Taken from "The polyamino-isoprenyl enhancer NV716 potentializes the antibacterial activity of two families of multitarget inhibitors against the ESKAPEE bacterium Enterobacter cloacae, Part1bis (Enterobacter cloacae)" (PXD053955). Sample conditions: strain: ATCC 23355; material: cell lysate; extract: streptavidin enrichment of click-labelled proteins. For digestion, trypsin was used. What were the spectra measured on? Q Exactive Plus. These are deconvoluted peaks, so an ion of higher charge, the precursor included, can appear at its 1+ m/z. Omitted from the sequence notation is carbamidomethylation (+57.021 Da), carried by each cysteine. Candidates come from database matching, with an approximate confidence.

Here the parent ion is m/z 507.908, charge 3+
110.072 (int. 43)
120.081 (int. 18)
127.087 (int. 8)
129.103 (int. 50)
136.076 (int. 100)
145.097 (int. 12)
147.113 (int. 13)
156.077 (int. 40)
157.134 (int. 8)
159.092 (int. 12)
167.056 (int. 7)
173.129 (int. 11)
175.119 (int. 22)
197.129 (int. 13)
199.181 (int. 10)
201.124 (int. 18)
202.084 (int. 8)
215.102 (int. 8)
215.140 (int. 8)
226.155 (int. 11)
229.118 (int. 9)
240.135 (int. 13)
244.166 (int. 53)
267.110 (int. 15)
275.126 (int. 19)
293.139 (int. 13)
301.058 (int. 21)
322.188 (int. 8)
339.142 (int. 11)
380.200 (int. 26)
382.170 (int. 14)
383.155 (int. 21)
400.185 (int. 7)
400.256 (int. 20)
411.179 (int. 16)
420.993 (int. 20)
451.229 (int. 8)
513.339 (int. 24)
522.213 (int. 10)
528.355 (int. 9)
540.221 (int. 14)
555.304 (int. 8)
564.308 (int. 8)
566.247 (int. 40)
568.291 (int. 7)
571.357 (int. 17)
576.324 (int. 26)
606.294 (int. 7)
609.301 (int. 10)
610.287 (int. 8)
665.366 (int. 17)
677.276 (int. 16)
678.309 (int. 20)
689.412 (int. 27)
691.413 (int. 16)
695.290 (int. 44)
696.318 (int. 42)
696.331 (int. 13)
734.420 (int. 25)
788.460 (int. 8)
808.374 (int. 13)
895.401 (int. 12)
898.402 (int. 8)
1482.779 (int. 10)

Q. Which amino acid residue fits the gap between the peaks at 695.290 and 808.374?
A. The gap equals 113.084 and corresponds to leucine or isoleucine (L/I), which has a residue mass of 113.084.

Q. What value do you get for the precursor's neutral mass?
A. The m/z less the proton mass (1.00728), all multiplied by 3, is 1520.702 Da.

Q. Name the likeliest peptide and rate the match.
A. QGVDLNSIEWSHH
Probability: 0.99
Close rivals: -

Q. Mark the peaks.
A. 695.290 = y5; 110.072 = immonium H; 566.247 = y4; 156.077 = y1; 383.155 = b4-NH3; 275.126 = y2-H2O; 677.276 = y5-H2O; 411.179 = internal-WSH; 540.221 = internal-EWSH; 382.170 = b4-H2O; 293.139 = y2; 808.374 = y6; 696.331 = b7-H2O; 895.401 = y7; 159.092 = immonium W; 339.142 = y5-H2O 2+; 609.301 = b6-H2O; 610.287 = b6-NH3; 400.185 = b4

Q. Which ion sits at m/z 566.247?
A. m/z 566.247 = y4; the last 4 residues (WSHH), charge 1+.

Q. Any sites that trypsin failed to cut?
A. Zero missed sites.

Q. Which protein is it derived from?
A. Cysteine desulfurase IscS (iscS, A0AA42QW76), residues 392 to 404.